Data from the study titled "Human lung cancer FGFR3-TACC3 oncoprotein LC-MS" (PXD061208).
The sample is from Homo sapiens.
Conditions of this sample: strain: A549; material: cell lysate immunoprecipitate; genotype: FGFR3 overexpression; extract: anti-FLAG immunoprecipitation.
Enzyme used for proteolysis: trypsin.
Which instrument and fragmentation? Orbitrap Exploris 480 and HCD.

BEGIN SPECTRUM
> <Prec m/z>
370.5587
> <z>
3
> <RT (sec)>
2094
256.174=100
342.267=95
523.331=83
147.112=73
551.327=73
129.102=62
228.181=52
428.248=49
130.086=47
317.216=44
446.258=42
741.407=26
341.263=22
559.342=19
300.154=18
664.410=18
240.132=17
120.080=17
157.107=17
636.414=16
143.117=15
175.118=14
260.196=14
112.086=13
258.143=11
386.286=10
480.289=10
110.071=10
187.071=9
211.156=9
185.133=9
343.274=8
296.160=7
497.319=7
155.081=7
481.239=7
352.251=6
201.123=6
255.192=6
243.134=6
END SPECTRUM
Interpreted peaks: 112.086 -> Imm-R-NH3, 120.080 -> b2-NH3^2, 129.102 -> y1-H2O, 130.086 -> y1-NH3, 147.112 -> y1, 185.133 -> b3^2, 187.071 -> internal-EG, 228.181 -> a2, 243.134 -> internal-LE, 256.174 -> b2, 260.196 -> y2, 296.160 -> internal-LQ[-17.0265]A, 300.154 -> internal-LEG, 317.216 -> y3, 341.263 -> a3, 428.248 -> y4-H2O, 446.258 -> y4, 480.289 -> b4, 523.331 -> a5, 551.327 -> b5, 559.342 -> y5, 636.414 -> a6, 664.410 -> b6, 741.407 -> y7
Top hit: RVLQ[-17.0265]ALEGLK (confidence 0.70)